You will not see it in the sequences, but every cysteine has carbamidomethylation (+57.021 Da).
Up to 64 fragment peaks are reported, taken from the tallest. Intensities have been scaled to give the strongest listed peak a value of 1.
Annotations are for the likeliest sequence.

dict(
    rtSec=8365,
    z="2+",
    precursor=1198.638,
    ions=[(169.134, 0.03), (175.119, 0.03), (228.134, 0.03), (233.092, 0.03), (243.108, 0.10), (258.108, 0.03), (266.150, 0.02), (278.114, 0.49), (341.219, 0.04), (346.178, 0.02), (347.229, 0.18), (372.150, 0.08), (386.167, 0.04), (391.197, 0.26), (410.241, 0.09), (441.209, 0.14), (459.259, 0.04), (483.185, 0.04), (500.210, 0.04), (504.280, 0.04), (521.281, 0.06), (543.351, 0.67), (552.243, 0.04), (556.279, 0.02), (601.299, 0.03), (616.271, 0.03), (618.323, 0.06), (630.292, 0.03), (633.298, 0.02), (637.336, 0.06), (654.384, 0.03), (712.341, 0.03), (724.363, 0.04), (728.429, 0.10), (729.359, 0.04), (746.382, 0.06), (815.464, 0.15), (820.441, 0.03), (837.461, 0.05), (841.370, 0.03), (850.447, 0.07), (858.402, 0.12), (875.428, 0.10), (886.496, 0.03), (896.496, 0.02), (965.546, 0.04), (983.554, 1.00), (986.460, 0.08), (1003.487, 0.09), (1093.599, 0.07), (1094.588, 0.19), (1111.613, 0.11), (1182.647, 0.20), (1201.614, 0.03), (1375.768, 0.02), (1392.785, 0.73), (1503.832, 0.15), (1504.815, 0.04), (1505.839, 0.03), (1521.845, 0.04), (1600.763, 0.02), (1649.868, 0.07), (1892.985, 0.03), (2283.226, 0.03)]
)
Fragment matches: 228.134 int NI, 243.108 int NQ, 258.108 int QE, 278.114 b2, 341.219 int NIL, 347.229 y3, 372.150 int NQE, 386.167 int QEQ, 391.197 b3, 410.241 int QPLA, 441.209 int PASGQ, 500.210 int NQEQ, 504.280 b4, 543.351 y5, 601.299 b5-NH3, 618.323 b5, 654.384 y6-NH3, 728.429 y7, 729.359 b6-NH3, 746.382 b6, 815.464 y8, 858.402 b7-NH3, 875.428 b7, 886.496 y9, 965.546 y10-H2O, 983.554 y10, 986.460 b8-NH3, 1003.487 b8, 1093.599 y11-H2O, 1094.588 y11-NH3, 1111.613 y11, 1182.647 y12, 1375.768 y14-NH3, 1392.785 y14, 1503.832 y15-NH3, 1649.868 y16
Top candidate: YNILNQEQPLAQPASGQPVSLK as its M+1 isotope, probability 90%
PTMs: none; Calculated monoisotopic mass: 2394.2543 Da; Share of listed intensity explained: 86%; From protein: Cell surface A33 antigen (GPA33, Q99795); Observed mass: 2395.261 Da (M+1 peak); Stretches of unproven order: Y1-N2, P9-L10, G16-Q17, P18-V19, S20-K22

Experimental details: Sample organism: Homo sapiens. The peptides come from proteins digested with trypsin. Ion dissociation was performed by HCD.